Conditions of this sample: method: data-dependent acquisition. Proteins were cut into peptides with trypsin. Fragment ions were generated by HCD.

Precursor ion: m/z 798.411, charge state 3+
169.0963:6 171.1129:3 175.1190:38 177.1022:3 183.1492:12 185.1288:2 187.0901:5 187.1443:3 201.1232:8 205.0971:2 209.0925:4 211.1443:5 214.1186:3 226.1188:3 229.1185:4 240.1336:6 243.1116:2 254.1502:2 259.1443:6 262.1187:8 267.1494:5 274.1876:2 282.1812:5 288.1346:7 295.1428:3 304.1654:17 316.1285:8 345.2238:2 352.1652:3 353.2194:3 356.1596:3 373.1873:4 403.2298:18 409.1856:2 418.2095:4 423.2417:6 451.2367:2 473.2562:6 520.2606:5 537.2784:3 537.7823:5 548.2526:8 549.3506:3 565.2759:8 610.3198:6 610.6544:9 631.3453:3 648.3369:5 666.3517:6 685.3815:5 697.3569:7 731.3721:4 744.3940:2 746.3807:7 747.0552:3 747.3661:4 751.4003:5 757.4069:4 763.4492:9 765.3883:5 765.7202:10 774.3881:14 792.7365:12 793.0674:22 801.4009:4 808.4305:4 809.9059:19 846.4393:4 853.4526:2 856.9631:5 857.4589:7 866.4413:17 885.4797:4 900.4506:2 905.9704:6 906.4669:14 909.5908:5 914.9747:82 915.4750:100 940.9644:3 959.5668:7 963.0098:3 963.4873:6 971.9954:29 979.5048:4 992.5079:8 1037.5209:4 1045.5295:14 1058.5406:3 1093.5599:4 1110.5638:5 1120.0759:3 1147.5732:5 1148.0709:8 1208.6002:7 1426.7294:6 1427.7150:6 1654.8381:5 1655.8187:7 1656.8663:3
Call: VGFFNPIASEKEEGTRLDLDR
Confidence in the match: 0.99
Chemical formula: C105H165N29O35
Backbone bonds with an ion: 14 of 20
Fragment assignments:
- 175.1190: y1
- 177.1022: internal GF-CO
- 183.1492: internal PI-CO
- 185.1288: internal IA
- 201.1232: internal LD-CO
- 205.0971: internal GF
- 211.1443: internal PI
- 229.1185: internal LD
- 262.1187: internal FN
- 267.1494: internal FF-CO
- 282.1812: internal PIA
- 295.1428: internal FF
- 304.1654: b3
- 352.1652: internal GFF
- 403.2298: y3
- 409.1856: internal FFN
- 423.2417: a4
- 451.2367: b4
- 473.2562: y8 2+
- 537.2784: a5
- 537.7823: y9 2+
- 548.2526: b5-NH3
- 565.2759: b5
- 631.3453: y5
- 666.3517: y11 2+
- 697.3569: y18 3+
- 746.3807: y19 3+
- 757.4069: b7-H2O
- 765.3883: y13-H2O 2+
- 774.3881: y13 2+
- 792.7365: prec-NH3 3+
- 793.0674: prec-NH3 3+ M+1
- 801.4009: y14-NH3 2+
- 809.9059: y14 2+
- 866.4413: y15 2+
- 905.9704: y16-H2O 2+
- 906.4669: y16-NH3 2+
- 914.9747: y16 2+
- 915.4750: b9-H2O
- 963.4873: y17-NH3 2+
- 971.9954: y17 2+
- 1045.5295: y18 2+
- 1147.5732: y20 2+
- 1148.0709: y20 2+ M+1